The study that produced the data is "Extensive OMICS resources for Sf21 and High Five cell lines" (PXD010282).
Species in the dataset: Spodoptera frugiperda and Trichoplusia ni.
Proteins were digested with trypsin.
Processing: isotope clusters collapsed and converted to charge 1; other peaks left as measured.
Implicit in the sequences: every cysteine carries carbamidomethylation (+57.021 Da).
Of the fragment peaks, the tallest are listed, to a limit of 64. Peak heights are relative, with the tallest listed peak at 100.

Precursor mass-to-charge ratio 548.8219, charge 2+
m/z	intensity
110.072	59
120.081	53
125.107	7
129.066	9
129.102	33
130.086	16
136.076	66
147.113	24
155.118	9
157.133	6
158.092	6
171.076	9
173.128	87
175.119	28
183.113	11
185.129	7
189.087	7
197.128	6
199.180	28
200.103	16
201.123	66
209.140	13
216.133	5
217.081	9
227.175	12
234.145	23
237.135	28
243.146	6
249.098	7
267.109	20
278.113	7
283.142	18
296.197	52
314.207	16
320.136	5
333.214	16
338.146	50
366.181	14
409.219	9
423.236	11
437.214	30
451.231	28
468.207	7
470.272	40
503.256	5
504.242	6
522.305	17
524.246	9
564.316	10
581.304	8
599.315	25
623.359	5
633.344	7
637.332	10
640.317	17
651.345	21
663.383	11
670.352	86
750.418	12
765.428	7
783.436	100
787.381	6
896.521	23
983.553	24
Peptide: LSILAEHVSK - high
Mods: none
Theoretical neutral mass: 1095.6288 Da
Backbone bonds with an ion: 9 of 9
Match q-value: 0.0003
Neutral mass: 1095.629 Da
Residues the ladder does not order: none
Marked peaks:
110.072	59	immonium H
120.081	53	unknown
125.107	7	unknown
129.066	9	unknown
129.102	33	y1-18
130.086	16	y1-17
136.076	66	unknown
147.113	24	y1
155.118	9	unknown
157.133	6	internal LA-28
158.092	6	unknown
171.076	9	unknown
173.128	87	a2
175.119	28	unknown
183.113	11	b2-18
185.129	7	internal LA
189.087	7	unknown
197.128	6	unknown
199.180	28	internal IL-28
200.103	16	unknown
201.123	66	b2
209.140	13	internal HV-28
216.133	5	y2-18
217.081	9	unknown
227.175	12	internal IL
234.145	23	y2
237.135	28	internal HV
243.146	6	unknown
249.098	7	internal EH-18
267.109	20	internal EH
278.113	7	unknown
283.142	18	unknown
296.197	52	b3-18
314.207	16	b3
320.136	5	internal AEH-18
333.214	16	y3
338.146	50	internal AEH
366.181	14	unknown
409.219	9	unknown
423.236	11	unknown
437.214	30	internal AEHV
451.231	28	internal LAEH
468.207	7	unknown
470.272	40	y4
503.256	5	unknown
504.242	6	unknown
522.305	17	unknown
524.246	9	unknown
564.316	10	unknown
581.304	8	y5-18
599.315	25	y5
623.359	5	unknown
633.344	7	unknown
637.332	10	unknown
640.317	17	unknown
651.345	21	unknown
663.383	11	unknown
670.352	86	y6
750.418	12	unknown
765.428	7	y7-18
783.436	100	y7
787.381	6	unknown
896.521	23	y8
983.553	24	y9